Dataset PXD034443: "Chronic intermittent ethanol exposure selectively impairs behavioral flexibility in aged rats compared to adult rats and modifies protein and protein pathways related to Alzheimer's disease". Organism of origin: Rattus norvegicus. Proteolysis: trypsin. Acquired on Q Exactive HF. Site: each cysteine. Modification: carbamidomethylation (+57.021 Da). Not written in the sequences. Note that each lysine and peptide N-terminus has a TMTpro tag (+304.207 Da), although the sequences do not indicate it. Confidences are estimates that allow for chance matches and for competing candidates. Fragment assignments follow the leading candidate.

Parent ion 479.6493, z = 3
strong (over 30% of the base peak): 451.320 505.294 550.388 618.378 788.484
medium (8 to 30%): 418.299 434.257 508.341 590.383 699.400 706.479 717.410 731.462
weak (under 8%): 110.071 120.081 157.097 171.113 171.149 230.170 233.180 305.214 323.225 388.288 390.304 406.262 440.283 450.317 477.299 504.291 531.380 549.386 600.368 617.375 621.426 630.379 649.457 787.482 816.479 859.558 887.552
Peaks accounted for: y1 = 451.32, y2 = 550.39, y3 = 649.46, y4 = 706.48, b1 = 434.26, b2 = 505.29, b3 = 618.38, b4 = 731.46, b5 = 788.48, b6 = 887.55, b3-H2O = 600.37, a1 = 406.26, a2 = 477.30, a3 = 590.38, a6 = 859.56, int GV = 157.10, int IG = 171.11, cleaved tag = 305.21
Proposed peptide: EAIIGVVK, secure, 99%
Calculated mass: 1435.9259 Da
Matched intensity: 80%
Cleavages seen: 7 of 7
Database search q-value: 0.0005
Taxon: Rattus norvegicus
Observed mass: 1435.926 Da
Order not fixed by the main ion series: none